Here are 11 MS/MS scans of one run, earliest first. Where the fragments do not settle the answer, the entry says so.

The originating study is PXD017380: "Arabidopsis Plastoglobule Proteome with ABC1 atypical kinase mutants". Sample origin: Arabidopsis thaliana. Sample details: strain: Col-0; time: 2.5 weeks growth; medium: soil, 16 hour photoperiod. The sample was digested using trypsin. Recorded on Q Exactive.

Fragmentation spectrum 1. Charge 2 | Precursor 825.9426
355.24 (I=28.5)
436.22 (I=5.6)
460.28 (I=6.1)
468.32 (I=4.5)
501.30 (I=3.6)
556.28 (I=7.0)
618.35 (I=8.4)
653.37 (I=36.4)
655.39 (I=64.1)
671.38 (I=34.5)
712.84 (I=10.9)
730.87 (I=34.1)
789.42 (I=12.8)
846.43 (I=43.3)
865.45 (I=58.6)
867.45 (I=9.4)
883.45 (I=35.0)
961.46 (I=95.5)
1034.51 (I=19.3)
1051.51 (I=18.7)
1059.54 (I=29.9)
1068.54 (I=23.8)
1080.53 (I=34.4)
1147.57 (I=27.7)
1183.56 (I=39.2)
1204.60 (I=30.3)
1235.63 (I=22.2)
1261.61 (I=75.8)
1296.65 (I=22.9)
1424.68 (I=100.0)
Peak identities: 501.30 y5, 671.38 y7 +P[Oxidation]G, 883.45 y9 +PD, 1068.54 y11 +GQ, 1183.56 y12 +D, 1296.65 y13 +I, 355.24 b4, 468.32 b5 +I, 653.37 y7-H2O, 865.45 y9-H2O, 1051.51 y11-NH3
Possible sequences:
* LVAAIDGQPDP[Oxidation]GGPTVK | less likely, 30%
* LVAAIDGQP[Oxidation]DPGGPTVK | less likely, 5%
The peaks do not settle the modification site.
Neutral mass: 1649.871 Da

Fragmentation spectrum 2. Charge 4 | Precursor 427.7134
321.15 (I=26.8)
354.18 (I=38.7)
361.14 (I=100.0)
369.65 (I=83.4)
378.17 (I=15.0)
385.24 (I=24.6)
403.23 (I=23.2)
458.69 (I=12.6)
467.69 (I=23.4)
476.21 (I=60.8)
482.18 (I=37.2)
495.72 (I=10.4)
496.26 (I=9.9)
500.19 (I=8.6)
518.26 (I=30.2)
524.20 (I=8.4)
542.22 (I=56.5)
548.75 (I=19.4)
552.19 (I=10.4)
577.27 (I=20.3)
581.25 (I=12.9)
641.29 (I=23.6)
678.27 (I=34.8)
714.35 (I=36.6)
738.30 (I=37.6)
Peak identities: 403.23 y3 +EVR, 542.22 y4 +D[Cation:Al], 641.29 y5 +V, 321.15 y5++, 378.17 y6++ +N, 354.18 b4, 524.20 y4-H2O, 738.30 y6-NH3, 369.65 y6-NH3++, 476.21 y8-NH3++
Possible sequences:
* AQPGLTATNVNVDEVR plus an aluminium ion in place of three protons (+23.958 Da), site not determined | about even, 40%
Neutral mass: 1706.824 Da

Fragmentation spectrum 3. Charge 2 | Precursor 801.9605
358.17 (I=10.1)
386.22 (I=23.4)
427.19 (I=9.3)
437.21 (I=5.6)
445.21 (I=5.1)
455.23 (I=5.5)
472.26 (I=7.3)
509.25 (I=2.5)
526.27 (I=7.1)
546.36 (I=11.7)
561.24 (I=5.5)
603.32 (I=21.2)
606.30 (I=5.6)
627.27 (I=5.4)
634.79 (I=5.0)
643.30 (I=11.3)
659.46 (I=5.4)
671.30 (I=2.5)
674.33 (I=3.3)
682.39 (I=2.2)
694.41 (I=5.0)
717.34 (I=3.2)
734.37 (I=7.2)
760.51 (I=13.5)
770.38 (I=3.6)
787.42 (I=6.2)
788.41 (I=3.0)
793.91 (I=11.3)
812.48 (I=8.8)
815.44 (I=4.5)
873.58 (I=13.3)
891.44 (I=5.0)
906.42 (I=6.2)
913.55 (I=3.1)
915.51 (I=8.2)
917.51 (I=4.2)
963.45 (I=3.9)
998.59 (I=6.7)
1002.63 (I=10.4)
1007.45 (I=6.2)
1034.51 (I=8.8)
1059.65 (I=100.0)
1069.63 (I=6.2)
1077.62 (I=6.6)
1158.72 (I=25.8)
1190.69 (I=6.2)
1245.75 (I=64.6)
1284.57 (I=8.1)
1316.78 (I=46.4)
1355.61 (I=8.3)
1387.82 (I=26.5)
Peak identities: 546.36 y4, 659.46 y5 +L, 760.51 y6 +T, 873.58 y7 +I, 1002.63 y8 +E, 1059.65 y9 +G, 1158.72 y10 +V, 1245.75 y11 +S, 1316.78 y12 +A, 1387.82 y13 +A, 694.41 y13++, 358.17 b4, 445.21 b5 +S, 427.19 b5-H2O, 526.27 b6-H2O
Possible sequences:
* NTAASVGEITLK[Carbamidomethyl]ITK | more likely than not, 65%
* NTAASVGEITLKITK[Carbamidomethyl] | less likely, 5%
The peaks do not settle the modification site.
Neutral mass: 1601.906 Da

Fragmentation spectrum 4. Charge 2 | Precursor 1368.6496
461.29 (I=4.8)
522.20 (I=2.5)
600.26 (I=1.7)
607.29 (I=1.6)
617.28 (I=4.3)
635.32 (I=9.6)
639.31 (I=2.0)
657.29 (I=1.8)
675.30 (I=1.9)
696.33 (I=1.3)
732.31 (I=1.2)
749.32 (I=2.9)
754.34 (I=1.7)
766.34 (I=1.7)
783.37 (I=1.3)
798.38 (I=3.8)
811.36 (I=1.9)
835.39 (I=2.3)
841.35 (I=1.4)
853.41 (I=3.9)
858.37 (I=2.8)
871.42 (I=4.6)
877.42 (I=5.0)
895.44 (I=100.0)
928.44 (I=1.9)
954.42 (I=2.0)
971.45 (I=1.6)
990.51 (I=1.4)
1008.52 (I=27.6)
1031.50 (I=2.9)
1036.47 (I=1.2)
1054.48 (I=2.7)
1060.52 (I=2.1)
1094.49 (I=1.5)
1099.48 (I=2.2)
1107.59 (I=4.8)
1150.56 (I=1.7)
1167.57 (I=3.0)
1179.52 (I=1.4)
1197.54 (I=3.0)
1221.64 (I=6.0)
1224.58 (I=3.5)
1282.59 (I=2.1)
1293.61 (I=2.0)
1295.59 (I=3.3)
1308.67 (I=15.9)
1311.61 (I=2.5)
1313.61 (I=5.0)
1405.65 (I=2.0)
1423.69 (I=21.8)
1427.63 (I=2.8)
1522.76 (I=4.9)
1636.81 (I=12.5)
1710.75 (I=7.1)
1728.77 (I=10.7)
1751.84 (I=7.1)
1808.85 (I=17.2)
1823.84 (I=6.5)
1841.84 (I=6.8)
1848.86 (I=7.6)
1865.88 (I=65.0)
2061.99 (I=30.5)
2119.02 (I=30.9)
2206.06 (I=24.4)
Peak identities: 635.32 y5, 798.38 y6 +Y, 895.44 y7 +P, 1008.52 y8 +L, 1107.59 y9 +V, 1221.64 y10 +N, 1308.67 y11 +S, 1423.69 y12 +D, 1522.76 y13 +V, 1636.81 y14 +N, 1751.84 y15 +D, 1808.85 y16 +G, 1865.88 y17 +G, 2061.99 y19 +PV, 1031.50 y19++, 2119.02 y20 +G, 2206.06 y21 +S, 1167.57 y22++ +Q, 1282.59 y24++ +TE, 675.30 b7, 871.42 b9 +PV, 928.44 b10 +G, 1313.61 b14, 1728.77 b18, 1841.84 b19 +L, 877.42 y7-H2O, 990.51 y8-H2O, 1848.86 y17-NH3, 600.26 b6-H2O, 657.29 b7-H2O, 754.34 b8-H2O, 853.41 b9-H2O, 1295.59 b14-H2O, 1710.75 b18-H2O, 1823.84 b19-H2O, 522.20 internal PYC[Propionamide]S
Possible sequences:
* ATTEQSGPVGGDNVDSNVLPYC[Propionamide]SINK | more likely than not, 70%
Neutral mass: 2735.285 Da

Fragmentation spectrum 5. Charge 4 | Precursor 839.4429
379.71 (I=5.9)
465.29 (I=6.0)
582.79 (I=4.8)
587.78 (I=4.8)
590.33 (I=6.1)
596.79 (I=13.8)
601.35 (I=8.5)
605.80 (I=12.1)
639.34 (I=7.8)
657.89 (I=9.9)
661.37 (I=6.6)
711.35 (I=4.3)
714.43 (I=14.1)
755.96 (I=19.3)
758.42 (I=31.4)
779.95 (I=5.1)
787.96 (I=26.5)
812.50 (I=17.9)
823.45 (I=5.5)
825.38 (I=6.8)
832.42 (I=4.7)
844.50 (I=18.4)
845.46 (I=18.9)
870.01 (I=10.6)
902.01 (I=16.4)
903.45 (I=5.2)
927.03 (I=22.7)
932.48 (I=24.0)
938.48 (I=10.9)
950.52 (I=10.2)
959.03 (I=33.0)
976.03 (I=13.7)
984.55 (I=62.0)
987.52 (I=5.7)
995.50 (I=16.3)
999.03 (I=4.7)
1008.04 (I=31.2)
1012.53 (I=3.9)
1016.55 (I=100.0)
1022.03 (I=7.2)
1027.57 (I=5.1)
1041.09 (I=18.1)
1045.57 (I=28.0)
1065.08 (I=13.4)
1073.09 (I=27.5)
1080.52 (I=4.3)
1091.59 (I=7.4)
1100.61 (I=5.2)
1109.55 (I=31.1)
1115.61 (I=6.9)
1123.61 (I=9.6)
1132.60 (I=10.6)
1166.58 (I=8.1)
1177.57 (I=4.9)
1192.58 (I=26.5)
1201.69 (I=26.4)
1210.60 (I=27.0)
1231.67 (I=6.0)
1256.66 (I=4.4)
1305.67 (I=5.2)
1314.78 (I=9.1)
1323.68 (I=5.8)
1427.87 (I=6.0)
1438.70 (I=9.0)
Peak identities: -
Possible sequences: unidentified
Neutral mass: 3353.742 Da

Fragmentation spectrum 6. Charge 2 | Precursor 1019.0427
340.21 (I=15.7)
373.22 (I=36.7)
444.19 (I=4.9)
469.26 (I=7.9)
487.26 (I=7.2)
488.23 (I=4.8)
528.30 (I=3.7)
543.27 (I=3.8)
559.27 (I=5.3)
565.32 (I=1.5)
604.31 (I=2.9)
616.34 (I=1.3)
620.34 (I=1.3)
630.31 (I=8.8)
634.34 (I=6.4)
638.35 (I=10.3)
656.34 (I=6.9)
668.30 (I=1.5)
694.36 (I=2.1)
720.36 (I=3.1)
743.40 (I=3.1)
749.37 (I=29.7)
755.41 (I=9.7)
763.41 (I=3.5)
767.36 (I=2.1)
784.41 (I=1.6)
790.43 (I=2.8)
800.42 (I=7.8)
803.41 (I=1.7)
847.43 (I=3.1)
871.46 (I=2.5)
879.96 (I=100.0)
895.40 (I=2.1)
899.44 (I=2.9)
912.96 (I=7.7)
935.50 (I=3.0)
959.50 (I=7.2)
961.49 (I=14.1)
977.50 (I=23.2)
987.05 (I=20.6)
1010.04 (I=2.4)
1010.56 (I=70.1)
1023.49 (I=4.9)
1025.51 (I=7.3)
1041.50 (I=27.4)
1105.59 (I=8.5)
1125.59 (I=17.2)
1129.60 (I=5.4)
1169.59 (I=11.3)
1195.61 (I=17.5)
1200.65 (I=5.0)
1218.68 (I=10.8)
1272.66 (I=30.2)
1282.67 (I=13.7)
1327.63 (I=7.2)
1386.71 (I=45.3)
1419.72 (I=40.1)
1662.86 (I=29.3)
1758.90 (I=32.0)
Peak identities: 559.27 y5, 630.31 y6 +A, 743.40 y7 +L, 800.42 y8 +G, 1010.56 y10 +PL, 1125.59 y11 +D, 1272.66 y12 +F, 1419.72 y13 +F, 1758.90 y17, 879.96 y17++, 961.49 y18++ +Y, 616.34 b6, 763.41 b7 +F, 1025.51 b9 +FD, 1662.86 b16, 871.46 b17-H2O++, 634.34 internal PGGKFF
Possible sequences:
* LYPGGKFFDPLGLAADPEK at M+2 | almost certain, 99%
Modified residues: none; Bonds covered: 11 of 18; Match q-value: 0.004; Neutral mass: 2036.071 Da (M+2 peak)

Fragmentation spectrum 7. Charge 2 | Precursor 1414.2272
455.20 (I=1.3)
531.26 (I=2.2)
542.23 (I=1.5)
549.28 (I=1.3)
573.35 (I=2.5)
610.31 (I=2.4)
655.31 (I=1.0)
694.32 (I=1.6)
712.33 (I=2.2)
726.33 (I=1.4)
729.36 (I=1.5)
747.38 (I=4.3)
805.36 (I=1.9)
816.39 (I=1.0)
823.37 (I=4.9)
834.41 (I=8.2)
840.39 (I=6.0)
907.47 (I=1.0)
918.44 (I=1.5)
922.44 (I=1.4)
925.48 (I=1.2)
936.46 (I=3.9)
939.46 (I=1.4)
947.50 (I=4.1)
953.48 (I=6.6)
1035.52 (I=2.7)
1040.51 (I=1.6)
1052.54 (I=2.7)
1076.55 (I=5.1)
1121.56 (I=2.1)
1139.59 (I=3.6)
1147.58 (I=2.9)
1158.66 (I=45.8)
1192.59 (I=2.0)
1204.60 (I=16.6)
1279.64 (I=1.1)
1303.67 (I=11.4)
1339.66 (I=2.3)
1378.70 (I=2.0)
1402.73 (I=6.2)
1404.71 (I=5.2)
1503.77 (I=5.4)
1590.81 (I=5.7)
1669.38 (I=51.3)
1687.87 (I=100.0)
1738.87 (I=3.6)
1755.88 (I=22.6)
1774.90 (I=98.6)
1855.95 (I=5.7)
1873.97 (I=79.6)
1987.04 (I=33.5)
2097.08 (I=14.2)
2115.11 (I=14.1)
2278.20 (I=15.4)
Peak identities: 610.31 y5, 747.38 y6 +H, 834.41 y7 +S, 947.50 y8 +I, 1076.55 y9 +E, 1147.58 y10 +A, 1204.60 y11 +G, 1303.67 y12 +V, 1402.73 y13 +V, 1503.77 y14 +T, 1590.81 y15 +S, 1687.87 y16 +P, 1774.90 y17 +S, 1873.97 y18 +V, 1987.04 y19 +I, 2115.11 y20 +Q, 2278.20 y21 +Y, 549.28 b5, 712.33 b6 +Y, 840.39 b7 +Q, 953.48 b8 +I, 1052.54 b9 +V, 1139.59 b10 +S, 729.36 y6-H2O, 816.39 y7-H2O, 1855.95 y18-H2O, 2097.08 y20-H2O, 531.26 b5-H2O, 694.32 b6-H2O, 823.37 b7-NH3, 936.46 b8-NH3, 1035.52 b9-NH3, 1121.56 b10-H2O, 925.48 a8, 1404.71 precursor-H2O++, 455.20 internal YYQ, 542.23 internal SYYQ
Possible sequences:
* LNASYYQIVSPSTVVGAEISHNFTTK at M+1 | almost certain, 99%
Modified residues: none; Bonds covered: 17 of 25; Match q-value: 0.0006; Neutral mass: 2826.440 Da (M+1 peak)

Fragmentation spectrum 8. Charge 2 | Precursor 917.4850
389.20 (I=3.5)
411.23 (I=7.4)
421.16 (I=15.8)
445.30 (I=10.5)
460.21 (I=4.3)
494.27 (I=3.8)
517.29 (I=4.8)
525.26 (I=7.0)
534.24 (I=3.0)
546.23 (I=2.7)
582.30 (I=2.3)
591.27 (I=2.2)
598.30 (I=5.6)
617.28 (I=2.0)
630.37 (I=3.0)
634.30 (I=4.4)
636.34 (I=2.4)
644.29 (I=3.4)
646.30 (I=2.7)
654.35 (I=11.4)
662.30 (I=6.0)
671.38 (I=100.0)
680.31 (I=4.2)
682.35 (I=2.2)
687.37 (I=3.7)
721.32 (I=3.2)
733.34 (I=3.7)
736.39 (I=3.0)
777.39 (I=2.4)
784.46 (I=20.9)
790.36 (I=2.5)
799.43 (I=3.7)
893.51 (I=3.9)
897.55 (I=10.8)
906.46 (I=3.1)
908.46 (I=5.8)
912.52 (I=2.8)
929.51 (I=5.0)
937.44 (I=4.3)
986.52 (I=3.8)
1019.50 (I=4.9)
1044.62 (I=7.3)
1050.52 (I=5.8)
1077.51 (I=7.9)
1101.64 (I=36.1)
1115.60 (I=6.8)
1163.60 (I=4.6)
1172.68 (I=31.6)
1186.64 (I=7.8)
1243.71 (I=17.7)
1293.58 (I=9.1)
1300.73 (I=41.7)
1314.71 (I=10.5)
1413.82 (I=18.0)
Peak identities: 671.38 y6, 784.46 y7 +I, 897.55 y8 +I, 1044.62 y9 +F, 1101.64 y10 +G, 1172.68 y11 +A, 1243.71 y12 +A, 1300.73 y13 +G, 1413.82 y14 +L, 421.16 b3 +W[Dioxidation]AM, 534.24 b4 +L, 591.27 b5 +G, 662.30 b6 +A, 733.34 b7 +A, 790.36 b8 +G, 937.44 b9 +F, 1050.52 b10 +I, 1163.60 b11 +I, 654.35 y6-NH3, 644.29 b6-H2O, 634.30 a6, 411.23 internal IPEA
Possible sequences:
* W[Dioxidation]AMLGAAGFIIPEALNK | about even, 60%
* WAM[Dioxidation]LGAAGFIIPEALNK | less likely, 25%
The peaks do not settle the modification site.
Neutral mass: 1832.955 Da

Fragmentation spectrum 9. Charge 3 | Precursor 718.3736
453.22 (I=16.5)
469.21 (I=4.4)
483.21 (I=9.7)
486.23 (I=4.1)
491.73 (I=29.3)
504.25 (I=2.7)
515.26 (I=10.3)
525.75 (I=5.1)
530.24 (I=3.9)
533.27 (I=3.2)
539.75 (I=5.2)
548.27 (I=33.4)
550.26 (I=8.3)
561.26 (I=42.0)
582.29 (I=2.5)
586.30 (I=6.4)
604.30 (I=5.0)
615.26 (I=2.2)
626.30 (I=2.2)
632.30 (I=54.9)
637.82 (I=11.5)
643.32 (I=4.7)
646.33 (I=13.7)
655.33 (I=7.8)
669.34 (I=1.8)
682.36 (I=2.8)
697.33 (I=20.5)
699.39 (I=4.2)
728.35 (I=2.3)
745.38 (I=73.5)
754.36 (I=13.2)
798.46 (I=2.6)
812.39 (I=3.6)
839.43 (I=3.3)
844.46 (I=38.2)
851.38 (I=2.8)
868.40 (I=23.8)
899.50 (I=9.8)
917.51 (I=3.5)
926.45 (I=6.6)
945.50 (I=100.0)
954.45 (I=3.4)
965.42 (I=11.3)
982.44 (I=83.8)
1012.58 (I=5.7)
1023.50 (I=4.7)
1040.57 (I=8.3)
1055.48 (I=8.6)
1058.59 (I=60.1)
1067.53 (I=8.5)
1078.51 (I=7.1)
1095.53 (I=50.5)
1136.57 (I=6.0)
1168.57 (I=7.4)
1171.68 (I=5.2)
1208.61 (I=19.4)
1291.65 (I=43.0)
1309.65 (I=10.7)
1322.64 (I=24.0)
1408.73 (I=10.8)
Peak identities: 504.25 y4, 561.26 y5 +G, 632.30 y6 +A, 745.38 y7 +I, 844.46 y8 +V, 945.50 y9 +T, 1058.59 y10 +L, 1171.68 y11 +L, 453.22 b4, 550.26 b5 +P, 697.33 b6 +F, 754.36 b7 +G, 868.40 b8 +N, 982.44 b9 +N, 491.73 b9++, 1095.53 b10 +L, 548.27 b10++, 1208.61 b11 +L, 1309.65 b12 +T, 655.33 b12++, 1408.73 b13 +V, 486.23 y4-H2O, 728.35 y7-NH3, 1040.57 y10-H2O, 851.38 b8-NH3, 965.42 b9-NH3, 483.21 b9-NH3++, 1078.51 b10-NH3, 539.75 b10-NH3++, 1291.65 b12-H2O, 646.33 b12-H2O++, 669.34 a6, 954.45 a9, 1067.53 a10, 530.24 internal PFGNN, 643.32 internal PFGNNL
Possible sequences:
* HLSDPFGNNLLTVIAGT[Formyl]AER | highly likely, 85%
Modified residues: formylation on T17; Bonds covered: 13 of 19; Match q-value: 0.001; Neutral mass: 2152.099 Da

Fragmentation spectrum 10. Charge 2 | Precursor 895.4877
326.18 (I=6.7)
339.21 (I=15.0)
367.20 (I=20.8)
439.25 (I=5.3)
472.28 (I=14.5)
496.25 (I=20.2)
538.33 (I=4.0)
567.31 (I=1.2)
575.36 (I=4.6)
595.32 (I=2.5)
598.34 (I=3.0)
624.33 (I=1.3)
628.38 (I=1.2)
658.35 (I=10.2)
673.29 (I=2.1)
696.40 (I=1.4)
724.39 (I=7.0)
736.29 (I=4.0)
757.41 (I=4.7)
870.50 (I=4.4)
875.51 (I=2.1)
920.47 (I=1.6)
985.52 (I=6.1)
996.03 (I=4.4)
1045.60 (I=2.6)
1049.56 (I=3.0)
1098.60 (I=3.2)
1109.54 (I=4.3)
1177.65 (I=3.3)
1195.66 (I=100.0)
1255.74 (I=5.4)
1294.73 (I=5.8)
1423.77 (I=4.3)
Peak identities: 472.28 y4, 658.35 y6 +GE, 757.41 y7 +V, 870.50 y8 +L, 985.52 y9 +D, 1098.60 y10 +L, 1195.66 y11 +P, 598.34 y11++, 1294.73 y12 +V, 1423.77 y13 +E, 367.20 b4, 496.25 b5 +E, 920.47 b9, 1177.65 y11-H2O, 339.21 a4, 538.33 internal PLDLV
Possible sequences:
* VN[Ammonia-loss]GIEVPLDLVGEPLDK | more likely than not, 70%
Neutral mass: 1788.961 Da

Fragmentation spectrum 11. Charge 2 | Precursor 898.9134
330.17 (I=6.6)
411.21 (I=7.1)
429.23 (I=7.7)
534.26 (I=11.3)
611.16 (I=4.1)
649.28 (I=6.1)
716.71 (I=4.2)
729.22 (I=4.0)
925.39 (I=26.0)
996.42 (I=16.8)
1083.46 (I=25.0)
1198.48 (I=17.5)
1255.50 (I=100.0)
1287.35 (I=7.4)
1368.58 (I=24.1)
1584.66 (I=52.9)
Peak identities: -
Possible sequences: unassigned
Neutral mass: 1795.812 Da